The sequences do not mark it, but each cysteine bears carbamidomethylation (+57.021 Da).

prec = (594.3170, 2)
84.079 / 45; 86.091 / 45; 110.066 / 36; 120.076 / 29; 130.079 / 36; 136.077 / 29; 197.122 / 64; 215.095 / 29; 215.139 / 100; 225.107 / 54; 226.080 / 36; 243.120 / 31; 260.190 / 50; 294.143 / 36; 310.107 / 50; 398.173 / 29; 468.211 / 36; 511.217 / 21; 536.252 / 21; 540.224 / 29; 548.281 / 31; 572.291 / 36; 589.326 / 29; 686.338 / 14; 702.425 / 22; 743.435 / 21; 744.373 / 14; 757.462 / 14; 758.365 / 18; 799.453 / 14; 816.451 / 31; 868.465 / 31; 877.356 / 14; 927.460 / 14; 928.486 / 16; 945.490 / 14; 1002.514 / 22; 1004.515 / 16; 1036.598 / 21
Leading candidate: ELENLSNQLK
Reliability: 99%
Chemical formula: C50H86N14O19
Precursor error: +0.1 ppm
Bond coverage: 5 of 9
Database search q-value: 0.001
Protein: Septation ring formation regulator EzrA (ezrA, O34894)
Position in protein: 255-264
Stretches of unproven order: E1-L2, N4-L5, N7-Q8, L9-K10
Fragment ions:
260.190: y(2)
589.326: y(5)
816.451: y(7)
945.490: y(8)
686.338: b(6)
572.291: y(5)-NH3
928.486: y(8)-NH3
468.211: b(4)-H2O
215.139: a(2)
84.079: immonium K-NH3

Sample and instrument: The sample was obtained from Bacillus subtilis. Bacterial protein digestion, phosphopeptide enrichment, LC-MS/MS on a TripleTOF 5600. Sample details: extract: phosphopeptide enrichment. Enzyme used for proteolysis: trypsin. Instrument | TripleTOF 5600.